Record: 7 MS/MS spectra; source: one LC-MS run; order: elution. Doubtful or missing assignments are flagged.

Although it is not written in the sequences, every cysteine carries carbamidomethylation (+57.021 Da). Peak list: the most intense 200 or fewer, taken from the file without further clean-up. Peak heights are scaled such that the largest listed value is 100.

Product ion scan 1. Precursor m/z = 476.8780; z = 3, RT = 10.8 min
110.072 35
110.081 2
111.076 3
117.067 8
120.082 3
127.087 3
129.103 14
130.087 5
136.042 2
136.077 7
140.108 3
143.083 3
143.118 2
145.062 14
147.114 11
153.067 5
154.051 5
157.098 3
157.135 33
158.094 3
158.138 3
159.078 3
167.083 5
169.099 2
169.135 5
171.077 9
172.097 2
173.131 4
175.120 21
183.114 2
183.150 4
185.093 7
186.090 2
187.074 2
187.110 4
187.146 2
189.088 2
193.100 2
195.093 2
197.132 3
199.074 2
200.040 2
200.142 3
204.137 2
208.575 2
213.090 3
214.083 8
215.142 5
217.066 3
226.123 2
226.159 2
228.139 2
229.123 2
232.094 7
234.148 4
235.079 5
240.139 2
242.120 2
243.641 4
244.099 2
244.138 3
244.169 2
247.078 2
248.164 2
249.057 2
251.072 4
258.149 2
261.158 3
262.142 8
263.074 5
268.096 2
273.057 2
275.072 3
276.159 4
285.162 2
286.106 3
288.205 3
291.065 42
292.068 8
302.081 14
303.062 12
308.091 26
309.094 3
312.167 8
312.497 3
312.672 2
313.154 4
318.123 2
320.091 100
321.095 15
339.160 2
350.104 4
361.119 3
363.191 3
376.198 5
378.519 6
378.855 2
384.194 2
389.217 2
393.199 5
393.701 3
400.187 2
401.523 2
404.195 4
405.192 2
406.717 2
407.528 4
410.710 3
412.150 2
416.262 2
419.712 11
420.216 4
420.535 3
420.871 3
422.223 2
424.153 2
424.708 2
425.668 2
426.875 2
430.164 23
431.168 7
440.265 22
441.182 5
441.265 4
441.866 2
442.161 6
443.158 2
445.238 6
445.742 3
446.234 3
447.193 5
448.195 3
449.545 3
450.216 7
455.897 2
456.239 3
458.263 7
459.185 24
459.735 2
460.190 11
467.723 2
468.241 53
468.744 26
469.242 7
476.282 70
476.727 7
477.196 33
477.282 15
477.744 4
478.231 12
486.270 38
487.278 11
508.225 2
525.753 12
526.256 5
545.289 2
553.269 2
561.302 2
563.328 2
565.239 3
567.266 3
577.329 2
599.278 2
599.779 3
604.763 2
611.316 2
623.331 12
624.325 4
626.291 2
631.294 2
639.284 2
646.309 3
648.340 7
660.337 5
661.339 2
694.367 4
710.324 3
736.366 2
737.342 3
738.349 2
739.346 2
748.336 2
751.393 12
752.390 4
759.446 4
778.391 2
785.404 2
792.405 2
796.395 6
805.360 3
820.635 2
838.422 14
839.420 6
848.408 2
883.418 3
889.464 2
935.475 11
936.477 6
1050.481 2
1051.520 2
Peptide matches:
#1 SGSM(+15.99)DPSGAHPS(+27.99)VR (prob. 85%)
#2 anything else (prob. 15%)
Share of listed intensity explained: 29%
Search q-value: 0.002
Observed mass: 1427.612 Da
Explained peaks: y1 +R at 175.12 | y3 +S(+27.99)V at 389.22 | y4 +P at 486.27 | y4++ at 243.64 | y5 +H at 623.33 | y5++ at 312.17 | y6 +A at 694.37 | y7 +G at 751.39 | y7++ at 376.20 | y8 +S at 838.42 | y8++ at 419.71 | y9 +P at 935.48 | y9++ at 468.24 | y10++ +D at 525.75 | y11++ +M(+15.99) at 599.28 | b2 +SG at 145.06 | b3 +S at 232.09 | y1-NH3 at 158.09 | y8-H2O++ at 410.71 | b3-H2O at 214.08 | b4-H2O at 361.12 | a2 at 117.07 | int PSGA at 313.15 | int SM(+15.99)D at 350.10 | int PSGAH at 450.22 | imm. H at 110.07 | imm. H isotope at 111.08 | y8++ isotope at 420.22 | y9++ isotope at 468.74 | y9++ 2nd isotope at 469.24 | y4 isotope at 487.28 | y10++ isotope at 526.26 | y11++ isotope at 599.78 | y7 isotope at 752.39 | y8 isotope at 839.42 | y9 isotope at 936.48

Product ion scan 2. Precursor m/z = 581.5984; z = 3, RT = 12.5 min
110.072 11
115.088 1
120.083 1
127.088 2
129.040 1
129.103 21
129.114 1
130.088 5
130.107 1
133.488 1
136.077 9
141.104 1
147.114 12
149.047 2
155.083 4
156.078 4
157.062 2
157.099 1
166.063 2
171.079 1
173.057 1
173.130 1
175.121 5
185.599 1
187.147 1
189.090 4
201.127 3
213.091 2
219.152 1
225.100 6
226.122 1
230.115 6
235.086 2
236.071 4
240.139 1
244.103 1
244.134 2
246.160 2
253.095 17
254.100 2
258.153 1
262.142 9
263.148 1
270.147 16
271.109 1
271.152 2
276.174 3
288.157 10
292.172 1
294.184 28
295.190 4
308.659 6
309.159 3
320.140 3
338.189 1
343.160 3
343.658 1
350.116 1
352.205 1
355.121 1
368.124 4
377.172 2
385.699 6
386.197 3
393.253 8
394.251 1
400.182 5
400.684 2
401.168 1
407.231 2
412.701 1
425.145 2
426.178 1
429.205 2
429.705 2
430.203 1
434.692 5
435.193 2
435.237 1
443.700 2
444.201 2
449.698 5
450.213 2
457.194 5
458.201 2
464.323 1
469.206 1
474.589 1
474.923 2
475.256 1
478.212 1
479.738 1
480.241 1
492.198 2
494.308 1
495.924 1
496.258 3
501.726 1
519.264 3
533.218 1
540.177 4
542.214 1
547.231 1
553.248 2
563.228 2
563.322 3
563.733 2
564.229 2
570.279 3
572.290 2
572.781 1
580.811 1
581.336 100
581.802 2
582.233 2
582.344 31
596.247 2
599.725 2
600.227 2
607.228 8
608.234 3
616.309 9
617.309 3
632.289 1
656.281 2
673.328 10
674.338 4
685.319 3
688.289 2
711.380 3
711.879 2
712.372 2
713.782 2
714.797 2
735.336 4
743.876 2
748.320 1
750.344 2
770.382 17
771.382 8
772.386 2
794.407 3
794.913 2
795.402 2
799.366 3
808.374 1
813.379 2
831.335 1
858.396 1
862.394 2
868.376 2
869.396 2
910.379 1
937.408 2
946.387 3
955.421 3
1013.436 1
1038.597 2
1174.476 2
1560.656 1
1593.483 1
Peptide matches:
#1 (+27.99)-GPHHLDNSSPGPGSEAR (prob. 70%)
#2 anything else (prob. 30%)
Observed mass: 1741.773 Da
Explained peaks: y1 +R at 175.12 | y2 +A at 246.16 | y5 +GSE at 519.26 | y6 +P at 616.31 | y6++ at 308.66 | y7 +G at 673.33 | y8 +P at 770.38 | y8++ at 385.70 | y9++ +S at 429.21 | b3 +(+27.99)-GPH at 320.14 | b4 +H at 457.19 | b5 +L at 570.28 | b6 +D at 685.32 | b6++ at 343.16 | b7 +N at 799.37 | b7++ at 400.18 | b8++ +S at 443.70 | b8-H2O at 868.38 | b8-H2O++ at 434.69 | b9-H2O at 955.42 | b9-H2O++ at 478.21 | b13-H2O++ at 632.29 | a2 at 155.08 | int PGPG at 309.16 | imm. H at 110.07 | imm. R at 129.11 | b6++ isotope at 343.66 | y8++ isotope at 386.20 | b7++ isotope at 400.68 | b8-H2O++ isotope at 435.19 | b8++ isotope at 444.20 | b4 isotope at 458.20 | y6 isotope at 617.31 | y8 isotope at 771.38 | y8 2nd isotope at 772.39

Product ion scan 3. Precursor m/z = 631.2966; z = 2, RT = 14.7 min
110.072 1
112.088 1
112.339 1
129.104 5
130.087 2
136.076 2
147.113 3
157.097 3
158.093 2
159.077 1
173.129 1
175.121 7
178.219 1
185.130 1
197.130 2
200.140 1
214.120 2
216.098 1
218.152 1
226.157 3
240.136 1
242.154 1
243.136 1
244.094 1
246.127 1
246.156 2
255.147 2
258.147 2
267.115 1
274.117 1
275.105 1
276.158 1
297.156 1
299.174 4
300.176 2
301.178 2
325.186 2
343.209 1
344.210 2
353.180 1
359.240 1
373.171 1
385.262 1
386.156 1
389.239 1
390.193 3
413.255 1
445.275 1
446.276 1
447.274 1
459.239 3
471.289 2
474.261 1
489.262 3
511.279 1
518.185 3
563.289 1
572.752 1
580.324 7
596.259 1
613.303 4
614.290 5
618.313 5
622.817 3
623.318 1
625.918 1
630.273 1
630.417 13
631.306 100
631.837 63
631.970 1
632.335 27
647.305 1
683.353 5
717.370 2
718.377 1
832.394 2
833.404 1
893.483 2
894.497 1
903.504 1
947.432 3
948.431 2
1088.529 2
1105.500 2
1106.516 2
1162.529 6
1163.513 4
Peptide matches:
#1 VGGTS(+27.99)DVEVNEK (prob. 90%)
Share of listed intensity explained: 14%
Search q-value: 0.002
Observed mass: 1260.579 Da
Explained peaks: y1 +K at 147.11 | y2 +E at 276.16 | y3 +N at 390.19 | y4 +V at 489.26 | y5 +E at 618.31 | y6 +V at 717.37 | y7 +D at 832.39 | y8 +S(+27.99) at 947.43 | y10 +GT at 1105.50 | y11 +G at 1162.53 | b2 +VG at 157.10 | b3 +G at 214.12 | y1-NH3 at 130.09 | y2-H2O at 258.15 | y3-NH3 at 373.17 | y11-H2O++ at 572.75 | b4-H2O at 297.16 | a2 at 129.10 | int GGT at 216.10 | y6 isotope at 718.38 | y7 isotope at 833.40 | y8 isotope at 948.43

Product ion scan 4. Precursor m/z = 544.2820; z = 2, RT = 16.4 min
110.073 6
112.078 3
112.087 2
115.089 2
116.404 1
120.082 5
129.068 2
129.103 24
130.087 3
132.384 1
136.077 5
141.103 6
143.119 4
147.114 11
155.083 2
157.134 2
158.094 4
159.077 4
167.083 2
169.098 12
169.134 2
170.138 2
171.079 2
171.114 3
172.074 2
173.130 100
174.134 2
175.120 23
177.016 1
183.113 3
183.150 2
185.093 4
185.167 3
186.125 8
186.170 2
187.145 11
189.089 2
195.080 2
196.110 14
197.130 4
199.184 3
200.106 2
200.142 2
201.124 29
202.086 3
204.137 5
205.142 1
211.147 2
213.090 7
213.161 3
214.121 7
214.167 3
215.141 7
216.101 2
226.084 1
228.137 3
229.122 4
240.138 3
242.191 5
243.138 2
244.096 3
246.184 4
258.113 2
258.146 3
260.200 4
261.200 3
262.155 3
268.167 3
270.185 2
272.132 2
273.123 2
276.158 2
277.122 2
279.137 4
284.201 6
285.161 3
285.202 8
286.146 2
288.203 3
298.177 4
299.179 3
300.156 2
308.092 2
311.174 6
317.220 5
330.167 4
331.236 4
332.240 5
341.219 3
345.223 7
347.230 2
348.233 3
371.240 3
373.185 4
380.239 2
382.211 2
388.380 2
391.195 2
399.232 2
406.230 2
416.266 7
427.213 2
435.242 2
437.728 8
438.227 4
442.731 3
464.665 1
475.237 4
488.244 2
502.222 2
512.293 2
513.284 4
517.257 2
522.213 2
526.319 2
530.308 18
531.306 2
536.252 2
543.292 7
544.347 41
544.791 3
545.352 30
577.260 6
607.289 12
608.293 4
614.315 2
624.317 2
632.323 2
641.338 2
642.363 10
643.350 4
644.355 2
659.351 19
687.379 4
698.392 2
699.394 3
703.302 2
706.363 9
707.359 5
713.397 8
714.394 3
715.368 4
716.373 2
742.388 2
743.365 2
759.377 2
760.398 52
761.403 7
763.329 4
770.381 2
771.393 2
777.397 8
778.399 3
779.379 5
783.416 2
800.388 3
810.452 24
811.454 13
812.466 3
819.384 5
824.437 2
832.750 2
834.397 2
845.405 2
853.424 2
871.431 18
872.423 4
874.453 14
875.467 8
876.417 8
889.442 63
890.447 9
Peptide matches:
#1 (+27.99)-GKPAVGDM(+15.99)LR (prob. 35%)
#2 anything else (prob. 65%)
Observed mass: 1086.549 Da
Explained peaks: y1 +R at 175.12 | y2 +L at 288.20 | y3 +M(+15.99) at 435.24 | y5 +GD at 607.29 | y6 +V at 706.36 | y7 +A at 777.40 | y8 +P at 874.45 | y8++ at 437.73 | b2 +(+27.99)-GK at 214.12 | b3 +P at 311.17 | b4 +A at 382.21 | y1-NH3 at 158.09 | y3-CH4SO at 371.24 | y5-CH4SO at 543.29 | y6-CH4SO at 642.36 | y7-CH4SO at 713.40 | y7-H2O at 759.38 | y8-CH4SO at 810.45 | b2-H2O at 196.11 | a2 at 186.13 | imm. R-NH3 at 112.09 | y8++ isotope at 438.23 | y5 isotope at 608.29 | y7-CH4SO isotope at 714.39 | y7 isotope at 778.40 | y8-CH4SO isotope at 811.45

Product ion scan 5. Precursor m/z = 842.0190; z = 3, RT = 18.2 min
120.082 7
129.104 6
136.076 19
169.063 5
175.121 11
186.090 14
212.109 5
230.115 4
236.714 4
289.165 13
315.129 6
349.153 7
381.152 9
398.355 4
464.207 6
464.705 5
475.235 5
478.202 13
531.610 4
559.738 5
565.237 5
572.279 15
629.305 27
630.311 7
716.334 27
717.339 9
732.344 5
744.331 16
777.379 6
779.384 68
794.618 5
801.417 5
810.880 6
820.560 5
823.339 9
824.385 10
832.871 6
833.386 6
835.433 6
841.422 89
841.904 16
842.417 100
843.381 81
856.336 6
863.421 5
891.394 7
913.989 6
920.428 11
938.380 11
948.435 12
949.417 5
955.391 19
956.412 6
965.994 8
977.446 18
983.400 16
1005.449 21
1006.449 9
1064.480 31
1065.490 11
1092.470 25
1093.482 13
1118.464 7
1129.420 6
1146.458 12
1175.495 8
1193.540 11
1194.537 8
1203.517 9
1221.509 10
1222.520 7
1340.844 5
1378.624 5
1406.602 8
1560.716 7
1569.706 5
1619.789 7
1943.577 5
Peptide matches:
#1 QDHPSSM(+15.99)GVYGQES(+27.99)GGFSGPGENR (prob. 60%)
#2 QDHPSSM(+15.99)GVYGQESGGFS(+27.99)GPGENR (prob. 20%)
#3 anything else (prob. 20%)
The site of the modification is ambiguous.
Observed mass: 2523.035 Da
Explained peaks for the first candidate: y1 +R at 175.12 | y2 +N at 289.17 | y4 +GE at 475.24 | y5 +P at 572.28 | y6 +G at 629.31 | y7 +S at 716.33 | y8 +F at 863.42 | y9 +G at 920.43 | y10 +G at 977.45 | y11 +S(+27.99) at 1092.47 | y12 +E at 1221.51 | y14 +GQ at 1406.60 | b3 +QDH at 381.15 | b4 +P at 478.20 | b5 +S at 565.24 | b8 +SM(+15.99)G at 856.34 | b9 +V at 955.39 | b10 +Y at 1118.46 | b10++ at 559.74 | b11 +G at 1175.50 | y12-H2O at 1203.52 | b9-NH3 at 938.38 | int GQ at 186.09 | int GQE at 315.13 | int YGQ at 349.15 | imm. F at 120.08 | imm. Y at 136.08 | y6 isotope at 630.31 | y7 isotope at 717.34 | y11 isotope at 1093.48 | y12 isotope at 1222.52

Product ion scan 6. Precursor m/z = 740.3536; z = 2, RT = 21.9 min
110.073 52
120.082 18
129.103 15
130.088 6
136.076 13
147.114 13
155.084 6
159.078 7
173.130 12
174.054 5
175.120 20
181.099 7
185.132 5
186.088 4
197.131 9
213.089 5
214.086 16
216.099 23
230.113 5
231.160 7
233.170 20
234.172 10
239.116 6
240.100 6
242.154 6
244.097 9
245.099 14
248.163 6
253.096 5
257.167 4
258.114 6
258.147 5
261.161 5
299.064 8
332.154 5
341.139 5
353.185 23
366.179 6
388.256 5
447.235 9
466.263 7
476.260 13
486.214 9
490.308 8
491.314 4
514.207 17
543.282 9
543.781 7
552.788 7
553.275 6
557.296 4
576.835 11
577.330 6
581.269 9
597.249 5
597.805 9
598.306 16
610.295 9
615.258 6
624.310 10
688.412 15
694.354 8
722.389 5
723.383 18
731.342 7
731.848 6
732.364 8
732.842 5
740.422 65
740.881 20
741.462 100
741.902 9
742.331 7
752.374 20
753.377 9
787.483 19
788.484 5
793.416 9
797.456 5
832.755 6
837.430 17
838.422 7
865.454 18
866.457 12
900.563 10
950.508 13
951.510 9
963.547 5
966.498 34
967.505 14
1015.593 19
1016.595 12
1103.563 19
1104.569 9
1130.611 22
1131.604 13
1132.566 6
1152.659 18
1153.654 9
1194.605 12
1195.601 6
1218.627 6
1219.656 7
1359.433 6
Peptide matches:
#1 (+27.99)-GQYHTLQAGFSSR (prob. 75%)
#2 anything else (prob. 25%)
Observed mass: 1478.693 Da
Explained peaks: y1 +R at 175.12 | y5 at 553.28 | y6 +A at 624.31 | y7 +Q at 752.37 | y8 +L at 865.45 | y9 +T at 966.50 | y10 +H at 1103.56 | b2 +(+27.99)-GQ at 214.09 | b4 +YH at 514.21 | b5 +T at 615.26 | y3-NH3 at 332.15 | y10-H2O++ at 543.28 | b5-H2O at 597.25 | a2 at 186.09 | a4 at 486.21 | p-H2O++ at 731.34 | imm. H at 110.07 | imm. F at 120.08 | imm. Y at 136.08 | y10-H2O++ isotope at 543.78 | p-H2O++ isotope at 731.85 | y7 isotope at 753.38 | y8 isotope at 866.46 | y9 isotope at 967.51 | y10 isotope at 1104.57

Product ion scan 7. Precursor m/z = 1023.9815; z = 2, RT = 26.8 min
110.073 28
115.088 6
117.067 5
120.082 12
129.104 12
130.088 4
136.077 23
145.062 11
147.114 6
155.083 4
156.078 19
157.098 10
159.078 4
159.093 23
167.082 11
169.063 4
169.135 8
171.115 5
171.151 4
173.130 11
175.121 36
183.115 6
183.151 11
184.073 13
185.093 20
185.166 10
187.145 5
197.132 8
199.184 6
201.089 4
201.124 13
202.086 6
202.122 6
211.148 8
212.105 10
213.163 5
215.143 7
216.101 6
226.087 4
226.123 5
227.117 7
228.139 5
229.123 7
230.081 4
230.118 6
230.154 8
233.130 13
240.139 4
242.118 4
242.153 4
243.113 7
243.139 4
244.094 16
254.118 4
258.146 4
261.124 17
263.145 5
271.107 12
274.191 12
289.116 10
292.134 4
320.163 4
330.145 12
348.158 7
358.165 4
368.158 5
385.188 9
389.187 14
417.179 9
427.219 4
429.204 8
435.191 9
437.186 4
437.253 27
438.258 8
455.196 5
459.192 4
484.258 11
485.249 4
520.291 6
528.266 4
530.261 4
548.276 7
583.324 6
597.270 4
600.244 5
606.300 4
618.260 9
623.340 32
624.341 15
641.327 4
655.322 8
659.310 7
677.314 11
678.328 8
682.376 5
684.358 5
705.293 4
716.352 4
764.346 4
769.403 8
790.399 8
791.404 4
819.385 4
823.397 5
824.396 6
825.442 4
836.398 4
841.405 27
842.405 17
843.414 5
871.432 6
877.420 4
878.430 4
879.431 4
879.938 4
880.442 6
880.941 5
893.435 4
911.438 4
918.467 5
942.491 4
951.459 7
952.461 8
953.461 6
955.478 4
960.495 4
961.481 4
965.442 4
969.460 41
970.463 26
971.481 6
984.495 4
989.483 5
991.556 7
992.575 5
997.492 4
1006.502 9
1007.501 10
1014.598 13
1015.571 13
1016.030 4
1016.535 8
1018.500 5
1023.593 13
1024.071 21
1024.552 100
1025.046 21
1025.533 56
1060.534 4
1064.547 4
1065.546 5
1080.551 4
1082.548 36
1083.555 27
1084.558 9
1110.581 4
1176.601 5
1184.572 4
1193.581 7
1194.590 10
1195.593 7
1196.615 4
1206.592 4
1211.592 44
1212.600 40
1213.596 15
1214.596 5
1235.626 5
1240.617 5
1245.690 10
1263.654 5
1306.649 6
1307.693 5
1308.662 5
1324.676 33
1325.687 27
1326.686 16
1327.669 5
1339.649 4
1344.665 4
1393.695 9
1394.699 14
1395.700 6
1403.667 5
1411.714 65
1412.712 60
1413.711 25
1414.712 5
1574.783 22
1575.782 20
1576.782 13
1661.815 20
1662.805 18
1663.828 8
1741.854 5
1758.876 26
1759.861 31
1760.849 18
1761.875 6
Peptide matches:
#1 GSGSPSYSLEIQW(+31.99)WYVR (prob. 65%)
#2 GSGSPSYSLEIQWW(+31.99)YVR (prob. 25%)
The site of the modification is ambiguous.
Observed mass: 2045.948 Da
Explained peaks for the first candidate: y1 +R at 175.12 | y2 +V at 274.19 | y3 +Y at 437.25 | y4 +W at 623.34 | y5 +W(+31.99) at 841.41 | y6 +Q at 969.46 | y7 +I at 1082.55 | y8 +E at 1211.59 | y8++ at 606.30 | y9 +L at 1324.68 | y10 +S at 1411.71 | y11 +Y at 1574.78 | y12 +S at 1661.82 | y13 +P at 1758.88 | b2 +GS at 145.06 | b3 +G at 202.09 | b4 +S at 289.12 | b9 at 836.40 | b10 +E at 965.44 | b12 +IQ at 1206.59 | y5-NH3 at 824.40 | y7-NH3 at 1065.55 | y8-H2O at 1193.58 | y8-NH3 at 1194.59 | y9-H2O at 1306.65 | y10-H2O at 1393.70 | y10-NH3 at 1394.70 | y13-NH3 at 1741.85 | y13-NH3++ at 871.43 | b3-H2O at 184.07 | b4-H2O at 271.11 | b5-H2O at 368.16 | b6-H2O at 455.20 | b7-H2O at 618.26 | b8-H2O at 705.29 | a2 at 117.07 | a4 at 261.12 | int SP-CO at 157.10 | int SP-H2O at 167.08 | int SL-CO at 173.13 | int SL-H2O at 183.12 | int SP at 185.09 | int SL at 201.12 | int GSP at 242.12 | int IQ at 242.15 | int PSY-H2O at 330.15 | int PSY at 348.16 | int SPSY at 435.19 | int PSYSL at 548.28 | imm. Y at 136.08 | imm. W at 159.09 | y3 isotope at 438.26 | y4 isotope at 624.34 | y5 isotope at 842.41 | y5 2nd isotope at 843.41 | y6 isotope at 970.46 | y7 isotope at 1083.56 | y7 2nd isotope at 1084.56 | y8-NH3 isotope at 1195.59 | y8 isotope at 1212.60 | y8 2nd isotope at 1213.60 | y8 3rd isotope at 1214.60 | y9 isotope at 1325.69 | y9 2nd isotope at 1326.69 | y10-NH3 isotope at 1395.70 | y10 isotope at 1412.71 | y10 2nd isotope at 1413.71 | y10 3rd isotope at 1414.71 | y11 isotope at 1575.78 | y11 2nd isotope at 1576.78 | y12 isotope at 1662.81

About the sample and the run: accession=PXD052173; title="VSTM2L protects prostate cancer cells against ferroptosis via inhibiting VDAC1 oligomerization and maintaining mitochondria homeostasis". The sample was taken from Homo sapiens. Sample conditions: strain: LNCaP; material: cells; health: prostate cancer; genotype: overexpression of Flag-VDAC1; treatment: anti-Flag pull-down of VDAC1; extract: anti-Flag immunoprecipitate, gel bands. Proteolysis was carried out with trypsin. Acquisition details: instrument Q Exactive HF, fragmentation HCD.